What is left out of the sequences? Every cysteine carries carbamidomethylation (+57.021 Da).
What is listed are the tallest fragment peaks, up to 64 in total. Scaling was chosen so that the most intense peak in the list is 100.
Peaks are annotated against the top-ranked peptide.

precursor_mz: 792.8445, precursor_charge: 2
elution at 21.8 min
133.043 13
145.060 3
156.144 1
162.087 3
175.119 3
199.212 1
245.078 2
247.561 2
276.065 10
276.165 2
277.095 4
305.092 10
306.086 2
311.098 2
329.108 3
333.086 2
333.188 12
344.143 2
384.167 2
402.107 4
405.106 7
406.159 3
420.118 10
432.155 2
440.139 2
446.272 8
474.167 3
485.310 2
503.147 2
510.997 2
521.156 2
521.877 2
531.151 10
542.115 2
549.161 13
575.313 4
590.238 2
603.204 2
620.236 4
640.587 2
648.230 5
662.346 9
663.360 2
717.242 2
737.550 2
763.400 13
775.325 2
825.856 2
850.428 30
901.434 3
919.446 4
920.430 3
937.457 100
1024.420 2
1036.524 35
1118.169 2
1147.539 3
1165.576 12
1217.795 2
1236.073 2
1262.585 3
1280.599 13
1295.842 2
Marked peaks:
133.043	imm C(cam)
145.060	b2
175.119	y1
245.078	int(DE)
276.065	int(CD)
276.165	y2
277.095	a3
305.092	b3
333.086	int(GCD)
333.188	y3
344.143	int(DEV)
402.107	b4-H2O
405.106	int(CDE)
420.118	b4
446.272	y4
531.151	b5-H2O
549.161	b5
575.313	y5
620.236	a6
648.230	b6
662.346	y6
717.242	b7-H2O
763.400	y7
850.428	y8
919.446	y9-H2O
920.430	y9-NH3
937.457	y9
1036.524	y10
1165.576	y11
1262.585	y12-H2O
1280.599	y12
Top candidate: SGCDEVSSTSEIGTR
Confidence in the match: 0.99
Chemical formula: C60H101N19O29S | Calculated mass: 1583.6733 Da | Mass error: +0.7 ppm | Explained intensity: 84% | Backbone bonds with an ion: 13 of 14 | Precursor neutral mass: 1583.674 Da | Stretches of unproven order: S1-G2

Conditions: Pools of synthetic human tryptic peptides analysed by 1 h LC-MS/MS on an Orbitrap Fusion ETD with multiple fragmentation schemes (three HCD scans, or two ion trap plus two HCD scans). Experimental condition: run type: standard. Fragmentation was carried out by HCD. These are synthetic peptides, not a digest.